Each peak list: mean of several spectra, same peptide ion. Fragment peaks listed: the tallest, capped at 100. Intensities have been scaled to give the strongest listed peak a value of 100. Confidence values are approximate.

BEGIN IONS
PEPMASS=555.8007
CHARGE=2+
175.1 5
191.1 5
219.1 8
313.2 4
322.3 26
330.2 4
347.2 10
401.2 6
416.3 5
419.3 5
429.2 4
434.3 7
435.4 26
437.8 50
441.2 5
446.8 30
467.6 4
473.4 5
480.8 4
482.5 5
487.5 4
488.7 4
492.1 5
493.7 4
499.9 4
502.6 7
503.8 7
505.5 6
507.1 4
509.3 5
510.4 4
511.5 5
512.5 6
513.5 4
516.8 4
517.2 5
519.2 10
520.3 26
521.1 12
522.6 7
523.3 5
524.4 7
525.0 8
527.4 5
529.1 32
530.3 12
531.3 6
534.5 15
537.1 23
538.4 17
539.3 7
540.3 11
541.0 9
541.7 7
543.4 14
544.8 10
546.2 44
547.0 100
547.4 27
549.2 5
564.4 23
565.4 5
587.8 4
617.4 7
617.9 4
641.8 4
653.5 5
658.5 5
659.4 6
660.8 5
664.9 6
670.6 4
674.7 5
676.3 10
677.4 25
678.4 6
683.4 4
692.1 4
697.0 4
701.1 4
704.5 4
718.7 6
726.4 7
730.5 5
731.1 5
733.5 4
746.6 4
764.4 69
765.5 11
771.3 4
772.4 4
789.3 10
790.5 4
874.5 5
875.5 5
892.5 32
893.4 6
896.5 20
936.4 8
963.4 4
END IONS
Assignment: FAQSLELFR (almost certain, 99%)
PTMs: none
Intensity explained: 46%
Bond coverage: 7 of 8
Protein match: General transcriptional corepressor ssn6 (ssn6, O60184)
Residues: 491-499
Matched peaks:
parent-H2O(2+)	547.0
y(6)	764.4
y(7)-H2O(2+)	437.8
y(7)	892.5
y(7)(2+)	446.8
y(2)	322.3
y(3)	435.4
y(5)	677.4
y(4)	564.4
y(6) 13C	765.5
b(7)	789.3
b(3)	347.2
b(6)	676.3
b(8)	936.4
b(2)	219.1
b(4)	434.3
y(5) 13C	678.4
y(7) 13C	893.4
y(4) 13C	565.4
y(1)	175.1
b(4)-H2O	416.3
y(7)-NH3	875.5
a(2)	191.1
y(7)-H2O	874.5
b(7)-NH3	772.4
b(3)-NH3	330.2

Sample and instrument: Sample origin: Schizosaccharomyces pombe. Fragment ions were generated by CID. MS2 resolution: low (0.5 m/z tolerance).